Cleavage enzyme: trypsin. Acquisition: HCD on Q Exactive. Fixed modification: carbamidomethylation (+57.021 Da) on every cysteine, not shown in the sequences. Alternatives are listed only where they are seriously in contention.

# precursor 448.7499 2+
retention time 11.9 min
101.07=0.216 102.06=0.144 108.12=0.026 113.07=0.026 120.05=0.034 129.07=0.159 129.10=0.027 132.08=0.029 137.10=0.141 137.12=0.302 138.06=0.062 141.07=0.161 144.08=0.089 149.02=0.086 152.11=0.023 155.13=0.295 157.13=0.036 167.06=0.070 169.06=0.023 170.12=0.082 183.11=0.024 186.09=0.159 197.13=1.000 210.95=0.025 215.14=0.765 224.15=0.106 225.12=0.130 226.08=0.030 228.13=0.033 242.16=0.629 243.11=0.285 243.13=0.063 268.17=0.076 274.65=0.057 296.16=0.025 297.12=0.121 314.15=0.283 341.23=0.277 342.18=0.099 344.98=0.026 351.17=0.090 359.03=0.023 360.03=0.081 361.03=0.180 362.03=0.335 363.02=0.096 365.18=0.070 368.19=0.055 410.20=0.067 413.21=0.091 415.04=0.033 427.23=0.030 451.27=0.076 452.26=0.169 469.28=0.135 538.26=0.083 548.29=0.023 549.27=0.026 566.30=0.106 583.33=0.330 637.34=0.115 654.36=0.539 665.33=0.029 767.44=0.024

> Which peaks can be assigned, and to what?
y1 at 155.13, y2 at 242.16, y3 at 341.23, y4 at 469.28, y5 at 583.33, y6 at 654.36, y7 at 767.44, b2 at 243.13, y1-H2O at 137.12, y2-H2O at 224.15, y4-H2O at 451.27, y4-NH3 at 452.26, y5-NH3 at 566.30, b2-H2O at 225.12, b3-H2O at 296.16, b4-H2O at 410.20, b5-H2O at 538.26, a1 at 102.06, a2 at 215.14, int AN at 186.09, int QV at 228.13, int NQ at 243.11, int ANQ at 314.15, int NQV at 342.18, int ANQV at 413.21, int LANQ at 427.23, immonium Q at 101.07

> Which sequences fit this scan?
ELANQVSK(+8.01)
Certainty: very high, 99%
Also possible: none

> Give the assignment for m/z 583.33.
m/z 583.33 is identified as y5, representing the last 5 residues (NQVSK), charge 1+.